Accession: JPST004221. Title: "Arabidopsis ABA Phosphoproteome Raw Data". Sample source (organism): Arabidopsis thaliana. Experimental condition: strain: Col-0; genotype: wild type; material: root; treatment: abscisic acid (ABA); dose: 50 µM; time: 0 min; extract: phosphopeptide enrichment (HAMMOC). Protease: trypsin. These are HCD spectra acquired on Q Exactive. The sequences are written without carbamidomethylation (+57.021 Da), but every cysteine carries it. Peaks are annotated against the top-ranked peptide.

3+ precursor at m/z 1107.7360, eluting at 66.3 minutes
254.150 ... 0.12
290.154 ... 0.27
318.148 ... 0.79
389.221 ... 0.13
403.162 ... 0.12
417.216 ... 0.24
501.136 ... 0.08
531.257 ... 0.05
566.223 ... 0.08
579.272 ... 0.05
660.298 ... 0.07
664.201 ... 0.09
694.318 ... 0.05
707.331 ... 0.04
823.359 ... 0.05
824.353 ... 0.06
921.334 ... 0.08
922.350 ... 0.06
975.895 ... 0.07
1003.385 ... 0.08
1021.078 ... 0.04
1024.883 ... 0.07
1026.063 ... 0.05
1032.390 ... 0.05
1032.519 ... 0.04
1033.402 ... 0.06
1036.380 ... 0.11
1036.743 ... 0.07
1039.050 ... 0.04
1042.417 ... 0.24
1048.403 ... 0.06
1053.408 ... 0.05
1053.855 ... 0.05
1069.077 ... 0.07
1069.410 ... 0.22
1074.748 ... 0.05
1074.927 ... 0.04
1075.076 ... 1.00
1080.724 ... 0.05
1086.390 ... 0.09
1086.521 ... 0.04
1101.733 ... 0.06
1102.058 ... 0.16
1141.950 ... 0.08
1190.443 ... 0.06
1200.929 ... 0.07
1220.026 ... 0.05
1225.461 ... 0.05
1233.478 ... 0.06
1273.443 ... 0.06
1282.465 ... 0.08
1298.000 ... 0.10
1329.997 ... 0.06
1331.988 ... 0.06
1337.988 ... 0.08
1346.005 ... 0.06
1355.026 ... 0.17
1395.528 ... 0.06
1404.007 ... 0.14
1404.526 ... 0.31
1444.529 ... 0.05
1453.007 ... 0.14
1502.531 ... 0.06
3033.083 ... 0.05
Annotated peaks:
y3 +WS[Phospho]E 501.136
y4 +Y 664.201
y6 +EK 921.334
y7 +D 1036.380
y16^2 1024.883
y19^2 +SED 1190.443
y23^2 1453.007
y24^2 +V 1502.531
b3 +M[Oxidation]GL 318.148
b4 +V 417.216
b5 +N 531.257
b6 +E 660.298
b11 1273.443
b21^2 1200.929
y3-98 403.162
y4-98 566.223
y5-98 694.318
y6-98 823.359
y8-98 1053.408
y13-98^2 824.353
y16-98^2 975.895
y17-98^2 1033.402
y21-98^2 1282.465
y23-98^2 1404.007
b3-64 254.150
a3 290.154
a4 389.221
precursor-98^3 1075.076
precursor-18^3 1101.733
precursor-17^3 1102.058
ID: M[Oxidation]GLVNES[Phospho]DSEDSSEHDKDVDDEKYWS[Phospho]E (0.90); else M[Oxidation]GLVNESDS[Phospho]EDSSEHDKDVDDEKYWS[Phospho]E (0.05)
Error: -1.2 ppm
Matched intensity: 62%
Bond coverage: 10 of 26
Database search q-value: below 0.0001
Precursor neutral mass: 3320.186 Da
Residues the ladder does not order: M1-L3, S7-D8, S9-D11, S12-D20, E22-K23, W25-E27